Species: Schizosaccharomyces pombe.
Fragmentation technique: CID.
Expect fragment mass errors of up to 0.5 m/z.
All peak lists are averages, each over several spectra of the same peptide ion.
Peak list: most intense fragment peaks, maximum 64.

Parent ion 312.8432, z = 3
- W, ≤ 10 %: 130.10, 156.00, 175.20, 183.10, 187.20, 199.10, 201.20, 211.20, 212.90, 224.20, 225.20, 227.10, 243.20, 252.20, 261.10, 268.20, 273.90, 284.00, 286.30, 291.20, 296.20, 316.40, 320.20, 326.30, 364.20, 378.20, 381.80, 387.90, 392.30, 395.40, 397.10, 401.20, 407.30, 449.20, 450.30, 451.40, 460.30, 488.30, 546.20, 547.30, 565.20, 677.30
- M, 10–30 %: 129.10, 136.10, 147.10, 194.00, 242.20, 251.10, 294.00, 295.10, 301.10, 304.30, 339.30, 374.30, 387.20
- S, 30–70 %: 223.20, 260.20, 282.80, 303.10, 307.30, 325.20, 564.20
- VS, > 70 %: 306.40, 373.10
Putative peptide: YREDILK
Assignment confidence: very high
Chemical formula: C42H69N11O13; From protein: Uncharacterized protein C18.17c (SPCC18.17c, O74867); Organism: Schizosaccharomyces pombe; Order not fixed by the main ion series: Y1-R2
What each peak is: 147.10 y1, 260.20 y2, 373.10 y3, 488.30 y4, 320.20 b2, 449.20 b3, 564.20 b4, 282.80 b4 2+, 677.30 b5, 339.30 b5 2+, 129.10 y1-H2O, 242.20 y2-H2O, 303.10 b2-NH3, 546.20 b4-H2O, 136.10 Imm-Y, 374.30 y3 isotope, 565.20 b4 isotope